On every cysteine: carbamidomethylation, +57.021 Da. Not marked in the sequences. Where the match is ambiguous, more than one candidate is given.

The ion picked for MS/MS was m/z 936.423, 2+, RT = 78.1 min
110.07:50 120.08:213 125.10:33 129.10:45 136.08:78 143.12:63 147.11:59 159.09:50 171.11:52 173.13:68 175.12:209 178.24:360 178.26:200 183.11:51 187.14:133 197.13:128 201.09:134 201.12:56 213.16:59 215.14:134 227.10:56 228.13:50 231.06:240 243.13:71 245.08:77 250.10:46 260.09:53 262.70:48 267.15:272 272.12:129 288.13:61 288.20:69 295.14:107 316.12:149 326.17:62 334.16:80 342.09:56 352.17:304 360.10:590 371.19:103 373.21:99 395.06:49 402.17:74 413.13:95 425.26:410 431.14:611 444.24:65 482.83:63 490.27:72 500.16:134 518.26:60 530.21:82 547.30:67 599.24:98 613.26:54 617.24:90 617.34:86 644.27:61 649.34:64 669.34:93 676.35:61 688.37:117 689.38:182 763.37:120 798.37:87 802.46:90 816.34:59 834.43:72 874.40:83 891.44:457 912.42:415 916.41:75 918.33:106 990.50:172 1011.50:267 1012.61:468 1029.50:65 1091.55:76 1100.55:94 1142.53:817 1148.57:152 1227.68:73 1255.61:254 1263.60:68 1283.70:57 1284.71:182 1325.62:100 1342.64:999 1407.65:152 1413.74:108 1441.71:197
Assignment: DDEAVSIMVNEEDHLR (firm, 99%)
Modified residues: none
Calculated monoisotopic mass: 1870.8367 Da
Intensity explained: 48%
Bonds covered: 13 of 15
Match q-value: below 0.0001
Residues the ladder does not order: E12-D13
Ions assigned: 1342.64 = y11+, 1142.53 = y9+, 431.14 = b4+, 360.10 = b3+, 912.42 = y7+, 425.26 = y3+, 1011.50 = y8+, 1255.61 = y10+, 231.06 = b2+, 175.12 = y1+, 1441.71 = y12+, 316.12 = int. DEA, 201.09 = int. EA, 1325.62 = y11-NH3+, 599.24 = b6-H2O+, 413.13 = b4-H2O+, 669.34 = y5+, 617.24 = b6+, 798.37 = y6+, 530.21 = b5+, 245.08 = int. DE, 288.20 = y2+, 173.13 = int. SI-CO, 143.12 = int. AV-CO, 342.09 = b3-H2O+, 201.12 = int. SI, 171.11 = int. AV, 183.11 = int. SI-H2O, 110.07 = imm(H)

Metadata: Species: Moorella thermoacetica ATCC 39073. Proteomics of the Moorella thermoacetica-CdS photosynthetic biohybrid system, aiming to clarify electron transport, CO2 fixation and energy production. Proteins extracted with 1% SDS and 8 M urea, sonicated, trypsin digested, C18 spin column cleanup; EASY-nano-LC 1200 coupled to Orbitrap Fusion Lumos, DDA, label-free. The sample: strain: ATCC 39073. The sample was digested using trypsin. The fragmentation method was HCD, and the measurements were made on Orbitrap Fusion Lumos.